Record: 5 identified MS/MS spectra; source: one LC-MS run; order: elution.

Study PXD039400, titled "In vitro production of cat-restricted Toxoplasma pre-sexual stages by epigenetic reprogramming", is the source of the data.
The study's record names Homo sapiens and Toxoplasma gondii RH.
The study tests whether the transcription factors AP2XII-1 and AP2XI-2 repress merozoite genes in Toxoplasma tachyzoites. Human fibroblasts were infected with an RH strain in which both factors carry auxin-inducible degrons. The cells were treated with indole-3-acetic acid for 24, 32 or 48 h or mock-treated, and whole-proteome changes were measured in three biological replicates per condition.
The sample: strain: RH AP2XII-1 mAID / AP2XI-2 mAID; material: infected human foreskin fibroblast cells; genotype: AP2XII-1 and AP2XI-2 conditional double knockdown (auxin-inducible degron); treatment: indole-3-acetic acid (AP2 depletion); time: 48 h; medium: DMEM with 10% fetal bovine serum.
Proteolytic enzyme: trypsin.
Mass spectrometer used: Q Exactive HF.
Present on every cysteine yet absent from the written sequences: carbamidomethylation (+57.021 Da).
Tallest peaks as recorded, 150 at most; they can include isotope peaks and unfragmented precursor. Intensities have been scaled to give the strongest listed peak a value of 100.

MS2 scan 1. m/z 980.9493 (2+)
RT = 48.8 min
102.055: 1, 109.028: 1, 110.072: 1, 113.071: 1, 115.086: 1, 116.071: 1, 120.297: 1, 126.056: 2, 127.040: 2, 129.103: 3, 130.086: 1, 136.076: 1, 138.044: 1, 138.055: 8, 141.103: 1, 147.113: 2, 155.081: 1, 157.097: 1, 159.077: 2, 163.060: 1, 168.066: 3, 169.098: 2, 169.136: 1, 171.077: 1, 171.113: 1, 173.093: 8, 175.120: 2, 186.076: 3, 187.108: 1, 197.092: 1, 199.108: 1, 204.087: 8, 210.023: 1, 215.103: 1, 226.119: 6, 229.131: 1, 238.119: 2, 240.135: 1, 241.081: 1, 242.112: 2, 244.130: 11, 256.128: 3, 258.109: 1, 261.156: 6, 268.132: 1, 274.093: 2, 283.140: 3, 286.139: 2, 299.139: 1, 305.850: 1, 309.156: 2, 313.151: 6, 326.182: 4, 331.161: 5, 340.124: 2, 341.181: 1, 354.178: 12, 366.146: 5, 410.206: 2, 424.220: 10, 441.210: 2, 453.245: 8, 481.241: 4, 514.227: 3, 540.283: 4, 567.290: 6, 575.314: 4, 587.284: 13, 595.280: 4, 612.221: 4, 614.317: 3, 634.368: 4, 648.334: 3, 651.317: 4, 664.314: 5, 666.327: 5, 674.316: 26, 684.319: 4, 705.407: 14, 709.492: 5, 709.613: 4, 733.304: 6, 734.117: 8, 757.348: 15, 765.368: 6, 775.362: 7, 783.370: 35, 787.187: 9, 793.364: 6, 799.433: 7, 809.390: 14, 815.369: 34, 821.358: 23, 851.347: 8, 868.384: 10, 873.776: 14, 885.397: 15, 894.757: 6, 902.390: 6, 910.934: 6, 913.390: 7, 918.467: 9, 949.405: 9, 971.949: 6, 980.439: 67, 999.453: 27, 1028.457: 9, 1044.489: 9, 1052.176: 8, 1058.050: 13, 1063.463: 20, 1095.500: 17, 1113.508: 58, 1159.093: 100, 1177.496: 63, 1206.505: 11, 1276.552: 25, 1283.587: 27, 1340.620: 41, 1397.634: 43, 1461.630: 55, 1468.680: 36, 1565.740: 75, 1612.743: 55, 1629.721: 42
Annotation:
y1-H2O+: 129.103
y1-NH3+: 130.086
imm(Y): 136.076
y1+: 147.113
b2-H2O+: 155.081
b2+: 173.093
b3-H2O+: 226.119
int. ASP-H2O: 238.119
b3+: 244.130
int. ASP: 256.128
y2+: 261.156
int. PAGG: 283.140
b4-H2O+: 313.151
b4+: 331.161
int. PAGGA: 354.178
b5-H2O+: 410.206
y3+: 424.220
int. PAGGAV: 453.245
b6-H2O+: 481.241
y4+: 587.284
b8-H2O+: 595.280
b9-H2O+: 666.327
y5+: 674.316
y6-CH4SO+: 757.348
y15-CH4SO++: 783.370
y15++: 815.369
y6+: 821.358
y17-H2O++: 885.397
y7+: 949.405
precursor-NH3++: 971.949
y8-CH4SO+: 999.453
y8+: 1063.463
y9+: 1177.496
y10+: 1276.552
y12-CH4SO+: 1340.620
y13+: 1461.630
y14-CH4SO+: 1468.680
y15-CH4SO+: 1565.740
y15+: 1629.721
Leading candidate: TAASPAGGAVNNQM[Oxidation]SYYNK isolated at M+1 (confidence 0.99)
Modified residues: oxidation on M14; Elemental formula: C82H126N24O30S; Monoisotopic mass: 1958.8792 Da; Intensity explained: 49%; Cleavages seen: 14 of 18; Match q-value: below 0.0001

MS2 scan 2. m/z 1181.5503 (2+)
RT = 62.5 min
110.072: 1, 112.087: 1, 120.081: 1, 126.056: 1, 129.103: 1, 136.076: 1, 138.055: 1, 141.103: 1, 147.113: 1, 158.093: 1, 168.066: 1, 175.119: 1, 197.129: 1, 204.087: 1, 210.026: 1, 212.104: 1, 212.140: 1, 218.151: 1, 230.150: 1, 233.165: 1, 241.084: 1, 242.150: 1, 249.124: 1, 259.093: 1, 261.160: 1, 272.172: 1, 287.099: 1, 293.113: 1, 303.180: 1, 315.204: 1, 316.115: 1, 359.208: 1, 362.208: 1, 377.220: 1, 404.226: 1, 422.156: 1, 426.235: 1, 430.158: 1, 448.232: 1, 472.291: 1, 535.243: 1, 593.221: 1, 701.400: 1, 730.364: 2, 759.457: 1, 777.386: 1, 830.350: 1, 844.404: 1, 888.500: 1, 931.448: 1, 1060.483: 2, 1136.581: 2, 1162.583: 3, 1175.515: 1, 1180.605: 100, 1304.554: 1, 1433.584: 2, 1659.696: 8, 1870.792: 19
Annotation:
imm(R-NH3): 112.087
imm(F): 120.081
y1-NH3+: 158.093
y1+: 175.119
int. PN: 212.104
int. TK-H2O: 212.140
int. TK: 230.150
a2+: 233.165
int. EE-H2O: 241.084
int. FT: 249.124
int. EE: 259.093
b2+: 261.160
int. FTK-H2O: 359.208
b3+: 362.208
int. FTK: 377.220
y3+: 448.232
b4-H2O+: 472.291
b6+: 701.400
y6+: 730.364
y14++: 830.350
y7+: 844.404
y8+: 931.448
y9+: 1060.483
y10+: 1175.515
y11+: 1304.554
y12+: 1433.584
y14+: 1659.696
y16+: 1870.792
Leading candidate: LFTKPNPEEEDESNPNASWR isolated at M+2 (confidence 0.99)
Modified residues: none; Elemental formula: C102H150N28O37; Monoisotopic mass: 2359.0717 Da; Intensity explained: 27%; Cleavages seen: 13 of 19; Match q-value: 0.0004

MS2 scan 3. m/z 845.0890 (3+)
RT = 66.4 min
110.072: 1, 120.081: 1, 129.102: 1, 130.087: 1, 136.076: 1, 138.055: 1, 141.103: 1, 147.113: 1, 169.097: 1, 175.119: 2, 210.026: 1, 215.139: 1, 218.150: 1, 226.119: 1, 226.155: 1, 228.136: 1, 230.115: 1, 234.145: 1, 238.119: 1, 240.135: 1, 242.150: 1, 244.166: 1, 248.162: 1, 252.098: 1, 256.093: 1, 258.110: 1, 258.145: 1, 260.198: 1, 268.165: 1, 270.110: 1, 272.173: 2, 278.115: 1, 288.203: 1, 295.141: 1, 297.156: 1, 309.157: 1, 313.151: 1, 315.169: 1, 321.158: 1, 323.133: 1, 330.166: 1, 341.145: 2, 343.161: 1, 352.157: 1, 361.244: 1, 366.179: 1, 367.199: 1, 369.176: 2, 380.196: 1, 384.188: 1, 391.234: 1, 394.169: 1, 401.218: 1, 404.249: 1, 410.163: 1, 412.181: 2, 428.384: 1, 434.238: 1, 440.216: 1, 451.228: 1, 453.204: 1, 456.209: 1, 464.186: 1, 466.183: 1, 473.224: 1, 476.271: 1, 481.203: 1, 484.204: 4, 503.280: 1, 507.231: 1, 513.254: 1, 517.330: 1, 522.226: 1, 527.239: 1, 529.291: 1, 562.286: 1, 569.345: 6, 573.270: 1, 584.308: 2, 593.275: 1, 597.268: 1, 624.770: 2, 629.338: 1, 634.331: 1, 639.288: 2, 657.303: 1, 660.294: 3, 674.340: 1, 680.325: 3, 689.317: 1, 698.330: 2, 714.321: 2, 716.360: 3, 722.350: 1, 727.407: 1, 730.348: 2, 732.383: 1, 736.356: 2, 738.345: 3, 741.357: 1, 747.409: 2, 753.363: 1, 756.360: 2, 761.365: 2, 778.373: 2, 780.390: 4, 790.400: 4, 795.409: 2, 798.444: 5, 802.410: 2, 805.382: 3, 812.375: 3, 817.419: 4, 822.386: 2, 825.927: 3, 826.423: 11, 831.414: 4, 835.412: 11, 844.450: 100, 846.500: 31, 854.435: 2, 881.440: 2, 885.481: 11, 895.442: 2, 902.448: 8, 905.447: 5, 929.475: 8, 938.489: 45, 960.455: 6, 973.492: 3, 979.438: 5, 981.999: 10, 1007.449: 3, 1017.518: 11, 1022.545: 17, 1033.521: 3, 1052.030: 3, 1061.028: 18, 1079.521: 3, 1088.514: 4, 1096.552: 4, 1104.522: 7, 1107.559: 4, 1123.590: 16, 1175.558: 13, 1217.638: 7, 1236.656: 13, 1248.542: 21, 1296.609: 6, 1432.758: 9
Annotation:
imm(H): 110.072
int. PA-CO: 141.103
int. PA: 169.097
y1+: 175.119
int. LT: 215.139
int. PQ: 226.119
y4-NH3++: 228.136
int. AAS: 230.115
int. PAA: 240.135
int. QL: 242.150
b3-H2O+: 252.098
b3+: 270.110
y2+: 272.173
int. PQA: 297.156
a4+: 313.151
b4-H2O+: 323.133
b4+: 341.145
int. SASP: 343.161
a5+: 384.188
b5-H2O+: 394.169
b5+: 412.181
y9-H2O++: 434.238
b6-H2O+: 481.203
y11++: 562.286
y5+: 569.345
y13-NH3++: 674.340
y7+: 727.407
y15++: 790.400
y8+: 798.444
y16-NH3++: 817.419
y16++: 825.927
y16++ iso1: 826.423
y17-NH3++: 881.440
y9+: 885.481
y18-H2O++: 929.475
y18++: 938.489
y19-NH3++: 973.492
y19++: 981.999
y20++: 1017.518
y10+: 1022.545
y21-H2O++: 1052.030
y21++: 1061.028
y22++: 1096.552
y11+: 1123.590
y12+: 1236.656
Leading candidate: N[Deamidated]GPAASASPQASQQLTHSAGTPSLPR isolated at M+1 (confidence 0.90)
Modified residues: deamidation on N1; Elemental formula: C105H170N34O39; Monoisotopic mass: 2531.2364 Da; Intensity explained: 39%; Cleavages seen: 17 of 25

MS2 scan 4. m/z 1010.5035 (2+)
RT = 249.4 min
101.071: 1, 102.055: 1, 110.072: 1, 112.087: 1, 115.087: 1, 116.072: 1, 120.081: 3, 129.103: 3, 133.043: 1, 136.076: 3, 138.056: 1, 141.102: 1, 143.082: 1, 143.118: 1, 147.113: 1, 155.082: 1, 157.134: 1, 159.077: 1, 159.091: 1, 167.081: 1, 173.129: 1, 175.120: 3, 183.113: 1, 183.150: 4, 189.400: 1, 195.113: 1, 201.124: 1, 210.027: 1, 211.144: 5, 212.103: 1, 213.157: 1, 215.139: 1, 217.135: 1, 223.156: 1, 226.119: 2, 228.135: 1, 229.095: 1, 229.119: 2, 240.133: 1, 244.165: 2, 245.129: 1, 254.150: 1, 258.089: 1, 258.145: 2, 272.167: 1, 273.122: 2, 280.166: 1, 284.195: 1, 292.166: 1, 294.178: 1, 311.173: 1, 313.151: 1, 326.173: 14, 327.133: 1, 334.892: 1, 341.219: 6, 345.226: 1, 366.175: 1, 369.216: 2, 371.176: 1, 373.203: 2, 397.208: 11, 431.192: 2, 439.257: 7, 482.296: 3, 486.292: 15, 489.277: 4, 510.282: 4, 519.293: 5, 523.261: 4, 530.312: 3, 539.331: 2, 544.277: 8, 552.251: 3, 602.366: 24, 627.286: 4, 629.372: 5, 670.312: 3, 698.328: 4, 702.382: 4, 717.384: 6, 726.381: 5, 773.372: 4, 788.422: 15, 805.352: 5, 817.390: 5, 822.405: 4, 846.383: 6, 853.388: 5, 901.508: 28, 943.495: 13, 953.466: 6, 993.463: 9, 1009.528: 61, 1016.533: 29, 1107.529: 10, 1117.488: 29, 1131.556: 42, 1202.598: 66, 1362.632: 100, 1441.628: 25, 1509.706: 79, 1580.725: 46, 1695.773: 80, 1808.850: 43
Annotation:
imm(R-NH3): 112.087
imm(F): 120.081
imm(C(cam)): 133.043
int. LS-CO: 173.129
y1+: 175.120
int. LS-H2O: 183.113
a2+: 183.150
int. LS: 201.124
b2+: 211.144
int. GAV: 228.135
int. LD: 229.119
int. LSG-H2O: 240.133
int. LSG: 258.145
int. PLD: 326.173
y3+: 345.226
int. PLDA: 397.208
b4+: 439.257
y5+: 489.277
int. PLDAF: 544.277
y6+: 602.366
y7+: 717.384
y8+: 788.422
b7+: 817.390
y9+: 901.508
y18++: 953.466
y10+: 1016.533
y11+: 1131.556
y12+: 1202.598
y13+: 1362.632
y14+: 1509.706
y15+: 1580.725
y16+: 1695.773
y17+: 1808.850
Leading candidate: LPLDAFCADDLADLSGAVR isolated at M+1 (confidence 0.99)
Modified residues: only the fixed ones; Elemental formula: C87H139N23O30S; Monoisotopic mass: 2017.9779 Da; Intensity explained: 69%; Cleavages seen: 16 of 18; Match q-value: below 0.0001

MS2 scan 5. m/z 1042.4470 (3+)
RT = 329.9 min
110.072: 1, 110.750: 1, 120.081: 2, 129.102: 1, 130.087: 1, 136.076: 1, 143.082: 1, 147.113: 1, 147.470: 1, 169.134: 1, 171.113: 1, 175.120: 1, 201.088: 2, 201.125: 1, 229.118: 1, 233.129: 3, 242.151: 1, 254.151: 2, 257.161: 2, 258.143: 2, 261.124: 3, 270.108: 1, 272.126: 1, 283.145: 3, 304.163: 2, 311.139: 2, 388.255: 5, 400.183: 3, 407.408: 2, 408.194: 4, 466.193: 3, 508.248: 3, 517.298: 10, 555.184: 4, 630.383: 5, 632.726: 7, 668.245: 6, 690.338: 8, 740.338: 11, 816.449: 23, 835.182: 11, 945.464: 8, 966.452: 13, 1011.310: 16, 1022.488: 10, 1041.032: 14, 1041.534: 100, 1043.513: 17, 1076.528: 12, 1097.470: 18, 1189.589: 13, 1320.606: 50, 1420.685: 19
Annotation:
y1-H2O+: 129.102
y1-NH3+: 130.087
int. AA: 143.082
y1+: 147.113
b2+: 201.088
int. EV-CO: 201.125
int. EV: 229.118
int. LQ: 242.151
int. PVG: 254.151
y2-H2O+: 257.161
y2-NH3+: 258.143
int. AAE: 272.126
y3+: 388.255
y4+: 517.298
y5+: 630.383
y7+: 816.449
b9+: 1011.310
y9+: 1076.528
y11+: 1320.606
Leading candidate: AEM[Oxidation]TCDGDDPVGAAAEVVDEMEGEIELQK isolated at M+1 (confidence 0.90)
Modified residues: oxidation on M3; Elemental formula: C126H202N32O54S3; Monoisotopic mass: 3123.3206 Da; Intensity explained: 31%; Cleavages seen: 9 of 28; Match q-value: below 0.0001